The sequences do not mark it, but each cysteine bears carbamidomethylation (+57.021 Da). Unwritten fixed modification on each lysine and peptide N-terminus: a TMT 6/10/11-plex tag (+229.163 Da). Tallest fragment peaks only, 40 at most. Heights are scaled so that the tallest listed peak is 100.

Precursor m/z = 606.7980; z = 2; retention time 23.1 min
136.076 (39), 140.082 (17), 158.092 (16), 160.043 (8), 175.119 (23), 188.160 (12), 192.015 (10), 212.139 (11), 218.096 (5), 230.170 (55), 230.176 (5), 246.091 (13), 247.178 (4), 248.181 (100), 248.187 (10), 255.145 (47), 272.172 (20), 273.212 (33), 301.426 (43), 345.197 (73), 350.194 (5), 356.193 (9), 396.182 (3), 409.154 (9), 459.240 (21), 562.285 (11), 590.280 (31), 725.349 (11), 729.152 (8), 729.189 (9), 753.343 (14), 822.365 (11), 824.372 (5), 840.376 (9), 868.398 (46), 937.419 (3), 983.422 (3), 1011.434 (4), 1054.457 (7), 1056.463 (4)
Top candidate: N[+0.9840]NMYSTPR
Conf.: firm
Error: +0.6 ppm
Bond coverage: 7 of 7
Source protein: Glutamate receptor ionotropic, NMDA 2A (Grin2a, P35436)
Precursor neutral mass: 1211.581 Da
Annotation: 136.076 (Y immonium); 158.092 (y1-17); 175.119 (y1); 218.096 (NM-28 internal); 230.170 (cleaved tag); 246.091 (NM internal); 255.145 (y2-17); 272.172 (y2); 345.197 (b1); 356.193 (y3-17); 409.154 (NMY internal); 459.240 (b2); 562.285 (a3); 590.280 (b3); 725.349 (a4); 753.343 (b4); 822.365 (b5-18); 840.376 (b5); 868.398 (y7)

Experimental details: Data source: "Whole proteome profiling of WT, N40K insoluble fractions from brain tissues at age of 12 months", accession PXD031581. Sample organism: Mus musculus. Experimental condition: run type: fraction series; material: hippocampus; time: 12 months of age; extract: RIPA-insoluble fraction (8 M urea, 2% SDS); tmt mix: wild type and N40K transgenic; fraction: 25. Digestion: trypsin. Fragmentation: HCD; instrument: Q Exactive HF.